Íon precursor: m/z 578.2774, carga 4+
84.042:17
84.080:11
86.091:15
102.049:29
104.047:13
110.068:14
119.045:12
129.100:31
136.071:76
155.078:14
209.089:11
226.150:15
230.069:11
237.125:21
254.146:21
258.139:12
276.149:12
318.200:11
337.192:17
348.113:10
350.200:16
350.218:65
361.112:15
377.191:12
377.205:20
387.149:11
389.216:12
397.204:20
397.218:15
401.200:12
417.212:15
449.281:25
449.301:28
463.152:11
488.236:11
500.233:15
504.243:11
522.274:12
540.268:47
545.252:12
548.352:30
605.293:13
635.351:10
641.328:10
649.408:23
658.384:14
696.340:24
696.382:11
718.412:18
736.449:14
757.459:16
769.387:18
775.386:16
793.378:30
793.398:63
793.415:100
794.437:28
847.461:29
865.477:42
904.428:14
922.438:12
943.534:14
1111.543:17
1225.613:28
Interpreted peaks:
mz,ion
377.205,y3 +TEK
540.268,y4 +Y
793.415,y7 +PGV
397.204,y7++
922.438,y8 +E
350.218,b3 +VIH
449.281,b4 +V
548.352,b5 +V
649.408,b6 +T
736.449,b7 +S
865.477,b8 +E
1111.543,b10 +MD
775.386,y7-H2O
904.428,y8-H2O
718.412,b7-H2O
847.461,b8-H2O
417.212,int PGVY
463.152,int SEMD
84.080,imm(K-NH3)
110.068,imm(H)
Top candidate: VIHVVTSEMDNYEPGVYTEK (confidence 99%)
Modifications: none
Calculated monoisotopic mass: 2309.0886 Da
Error: -3.5 ppm
Explained intensity: 40%
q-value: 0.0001
From protein: Catenin alpha-1 (CTNNA1, P35221)
Location: 552-571
Taxon: Homo sapiens
Precursor neutral mass: 2309.080 Da
Order taken from the database: V1-H3, M9-D10, N11-Y12, P14-V16, T18-K20

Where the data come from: The sample was obtained from Homo sapiens. Sample conditions: strain: 201B7 induced pluripotent stem cell line (passage 32); material: cell lysate tryptic digest. Digestion protease: trypsin. Acquired on TripleTOF 5600.